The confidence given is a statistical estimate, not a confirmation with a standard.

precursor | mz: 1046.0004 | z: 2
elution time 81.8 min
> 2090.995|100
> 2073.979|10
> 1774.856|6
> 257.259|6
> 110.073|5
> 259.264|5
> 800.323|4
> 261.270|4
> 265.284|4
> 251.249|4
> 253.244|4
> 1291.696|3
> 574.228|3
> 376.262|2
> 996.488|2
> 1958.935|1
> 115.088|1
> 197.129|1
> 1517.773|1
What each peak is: 574.228: y5, 800.323: y7, 996.488: b6, 1517.773: b11, 1774.856: b13, 1958.935: b15, 2090.995: parent, 110.073: imm(H)
Candidate sequences: {"(tmtpro)-APEPC(cam)HPVVPEPC(cam)PSN": 0.90}
Modified residues: a TMTpro tag on the N-terminus, carbamidomethylation on C5 and carbamidomethylation on C13; Formula: C84[13C]7H140N22[15N]2O28S2; Error: -1.1 ppm; Intensity explained: 73%; Bonds covered: 5 of 15; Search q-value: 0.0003; Termini: one end was not made by the enzyme; Residues the ladder does not order: A1-H6, P7-V9, P10-E11, P12-C13, P14-S15

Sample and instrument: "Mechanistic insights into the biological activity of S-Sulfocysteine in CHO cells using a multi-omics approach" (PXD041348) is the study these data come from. This one is from Cricetulus griseus. The sample: run type: fraction series; strain: CHO-K1 GS; material: cells; extract: tryptic peptides, high pH reversed-phase fraction; fraction: fraction 2. Proteins were digested with trypsin. Instrument of acquisition: timsTOF Pro.